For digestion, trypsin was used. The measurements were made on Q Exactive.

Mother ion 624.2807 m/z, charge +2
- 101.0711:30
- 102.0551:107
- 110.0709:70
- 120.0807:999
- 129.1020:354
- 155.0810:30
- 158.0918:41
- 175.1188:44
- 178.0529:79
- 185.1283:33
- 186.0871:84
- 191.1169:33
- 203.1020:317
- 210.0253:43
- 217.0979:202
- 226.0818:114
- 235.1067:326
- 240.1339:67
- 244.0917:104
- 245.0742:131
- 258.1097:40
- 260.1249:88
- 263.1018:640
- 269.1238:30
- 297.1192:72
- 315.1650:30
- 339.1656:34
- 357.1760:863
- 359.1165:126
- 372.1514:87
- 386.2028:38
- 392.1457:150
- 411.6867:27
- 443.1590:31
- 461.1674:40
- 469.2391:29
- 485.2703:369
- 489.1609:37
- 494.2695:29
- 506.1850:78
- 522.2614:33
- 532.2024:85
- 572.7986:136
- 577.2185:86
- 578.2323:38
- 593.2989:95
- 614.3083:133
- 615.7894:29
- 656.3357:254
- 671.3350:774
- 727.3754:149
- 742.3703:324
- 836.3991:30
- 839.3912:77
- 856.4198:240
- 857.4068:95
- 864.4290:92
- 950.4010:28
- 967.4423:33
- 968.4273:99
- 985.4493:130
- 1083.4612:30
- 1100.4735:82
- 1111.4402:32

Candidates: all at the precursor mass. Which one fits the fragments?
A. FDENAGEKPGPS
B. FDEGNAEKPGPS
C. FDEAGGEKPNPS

Choice A (FDENAGEKPGPS).

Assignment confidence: almost certain
Ion assignments: 102.0551: imm(E) | 120.0807: imm(F) | 155.0810: int(PG) | 158.0918: int(NA-CO) | 186.0871: int(NA) | 203.1020: y2 | 226.0818: int(EN-H2O) | 235.1067: a2 | 244.0917: int(EN) | 245.0742: int(DE) | 258.1097: int(AGE) | 260.1249: y3 | 263.1018: b2 | 315.1650: int(GEK) | 339.1656: y4-H2O | 357.1760: y4 | 359.1165: int(DEN) | 372.1514: int(ENAG) | 386.2028: int(AGEK) | 392.1457: b3 | 485.2703: y5 | 489.1609: b4-NH3 | 506.1850: b4 | 577.2185: b5 | 614.3083: y6 | 671.3350: y7 | 742.3703: y8 | 839.3912: y9-NH3 | 856.4198: y9 | 967.4423: y10-H2O | 968.4273: y10-NH3 | 985.4493: y10 | 1083.4612: y11-NH3 | 1100.4735: y11